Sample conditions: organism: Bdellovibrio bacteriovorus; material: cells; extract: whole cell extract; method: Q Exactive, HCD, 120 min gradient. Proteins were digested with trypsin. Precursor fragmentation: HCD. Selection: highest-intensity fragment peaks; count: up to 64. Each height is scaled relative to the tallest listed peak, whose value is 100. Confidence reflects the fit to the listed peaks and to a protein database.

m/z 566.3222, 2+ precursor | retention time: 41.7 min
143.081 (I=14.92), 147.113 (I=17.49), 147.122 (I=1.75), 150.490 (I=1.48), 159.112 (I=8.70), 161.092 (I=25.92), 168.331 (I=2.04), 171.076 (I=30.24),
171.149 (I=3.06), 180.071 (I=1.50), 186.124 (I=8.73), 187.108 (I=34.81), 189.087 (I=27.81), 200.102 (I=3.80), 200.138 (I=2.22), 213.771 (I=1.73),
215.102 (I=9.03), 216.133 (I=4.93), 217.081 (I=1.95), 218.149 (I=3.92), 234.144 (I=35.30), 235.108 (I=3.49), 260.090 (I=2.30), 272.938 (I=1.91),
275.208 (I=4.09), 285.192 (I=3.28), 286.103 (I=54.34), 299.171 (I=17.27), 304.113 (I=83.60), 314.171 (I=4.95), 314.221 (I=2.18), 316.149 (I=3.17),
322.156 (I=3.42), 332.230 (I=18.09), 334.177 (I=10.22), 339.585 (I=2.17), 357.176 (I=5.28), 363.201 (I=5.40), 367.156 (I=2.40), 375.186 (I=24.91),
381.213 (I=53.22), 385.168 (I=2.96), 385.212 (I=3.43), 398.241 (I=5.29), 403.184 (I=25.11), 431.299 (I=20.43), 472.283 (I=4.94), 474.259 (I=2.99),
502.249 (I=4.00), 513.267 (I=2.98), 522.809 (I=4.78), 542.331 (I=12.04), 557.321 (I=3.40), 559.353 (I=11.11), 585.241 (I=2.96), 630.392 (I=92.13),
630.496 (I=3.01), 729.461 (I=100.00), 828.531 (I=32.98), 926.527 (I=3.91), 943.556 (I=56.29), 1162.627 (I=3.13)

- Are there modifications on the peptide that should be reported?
  None.

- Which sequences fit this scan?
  {"STDVVAQVGKK": "99%"}

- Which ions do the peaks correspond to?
  147.113 = y1; 161.092 = a2; 171.076 = b2-H2O; 186.124 = int GK; 187.108 = int DV-CO; 189.087 = b2; 200.102 = int AQ; 215.102 = int DV; 217.081 = int TD; 275.208 = y2; 285.192 = int VGK; 286.103 = b3-H2O; 299.171 = int VAQ; 304.113 = b3; 314.171 = int DVV; 314.221 = y3-H2O; 316.149 = int TDV; 332.230 = y3; 375.186 = a4; 385.168 = b4-H2O; 398.241 = int VVAQ; 403.184 = b4; 431.299 = y4; 472.283 = y9 2+; 474.259 = a5; 502.249 = b5; 522.809 = y10 2+; 542.331 = y5-NH3; 557.321 = precursor-H2O 2+; 559.353 = y5; 630.392 = y6; 729.461 = y7; 828.531 = y8; 926.527 = y9-NH3; 943.556 = y9

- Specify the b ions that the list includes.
  b2, b3, b4 and b5.